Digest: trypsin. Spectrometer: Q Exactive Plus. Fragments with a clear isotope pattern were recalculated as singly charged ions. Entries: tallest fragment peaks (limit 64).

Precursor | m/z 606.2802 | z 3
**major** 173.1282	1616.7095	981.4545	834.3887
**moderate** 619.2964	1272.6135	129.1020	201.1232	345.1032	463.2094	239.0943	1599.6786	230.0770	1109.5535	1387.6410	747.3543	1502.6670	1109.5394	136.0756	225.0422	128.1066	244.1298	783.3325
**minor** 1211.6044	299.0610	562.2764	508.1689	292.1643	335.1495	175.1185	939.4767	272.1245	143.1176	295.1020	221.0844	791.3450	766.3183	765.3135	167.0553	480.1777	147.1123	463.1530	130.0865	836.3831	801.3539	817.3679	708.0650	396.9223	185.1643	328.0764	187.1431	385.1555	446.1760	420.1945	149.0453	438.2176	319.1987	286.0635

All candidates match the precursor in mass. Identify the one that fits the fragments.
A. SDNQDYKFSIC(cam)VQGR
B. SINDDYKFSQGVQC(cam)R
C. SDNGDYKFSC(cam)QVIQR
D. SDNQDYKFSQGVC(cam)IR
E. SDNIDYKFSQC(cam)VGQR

B, sequence SINDDYKFSQGVQC(cam)R. Looking at matched b and y ions, we get 2 for A, 15 for B, 1 for C, 2 for D and 9 for E.

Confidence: 0.99
Peak labels: 136.08: Imm-Y, 173.13: a2, 175.12: y1, 201.12: b2, 230.08: int ND, 292.16: int YK, 335.15: y2, 345.10: int NDD, 463.21: y3, 508.17: int NDDY, 562.28: y4, 619.30: y5, 747.35: y6, 817.37: y7-NH3, 834.39: y7, 836.38: b7, 981.45: y8, 1109.55: y9, 1272.61: y10, 1387.64: y11, 1502.67: y12, 1599.68: y13-NH3, 1616.71: y13